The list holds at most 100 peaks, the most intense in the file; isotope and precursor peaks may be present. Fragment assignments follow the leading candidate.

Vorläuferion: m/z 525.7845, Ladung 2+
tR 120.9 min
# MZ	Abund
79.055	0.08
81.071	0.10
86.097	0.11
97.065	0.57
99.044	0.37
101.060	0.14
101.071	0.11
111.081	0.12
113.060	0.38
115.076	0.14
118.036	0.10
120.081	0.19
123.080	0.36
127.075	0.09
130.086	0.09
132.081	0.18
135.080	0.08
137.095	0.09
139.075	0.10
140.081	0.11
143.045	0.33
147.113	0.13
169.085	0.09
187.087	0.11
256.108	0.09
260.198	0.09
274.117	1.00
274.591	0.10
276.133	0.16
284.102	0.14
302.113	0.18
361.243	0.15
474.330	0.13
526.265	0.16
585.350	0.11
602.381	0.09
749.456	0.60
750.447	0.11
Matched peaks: 147.113 -> y1+, 260.198 -> y2+, 361.243 -> y3+, 474.330 -> y4+, 602.381 -> y5+, 749.456 -> y6+, 302.113 -> b2+, 130.086 -> y1-NH3+, 585.350 -> y5-NH3+, 284.102 -> b2-H2O+, 274.117 -> a2+, 276.133 -> internal-FQ, 86.097 -> imm L/I, 101.071 -> imm Q, 120.081 -> imm F
Ranked matches:
1) DWFQLTLK	99%
PTMs: none | Calculated mass: 1049.5546 Da | Mass error: -0.1 ppm | Intensity explained: 45% | Stretches of unproven order: D1-W2

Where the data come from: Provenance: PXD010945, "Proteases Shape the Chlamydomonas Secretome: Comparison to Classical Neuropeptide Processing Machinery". The origin of the sample is Chlamydomonas reinhardtii. Recorded for this sample: material: soluble secretome of mating gametes; extract: SDS-PAGE gel slice, tryptic digest. Cleavage enzyme: trypsin. Recorded on Orbitrap Fusion.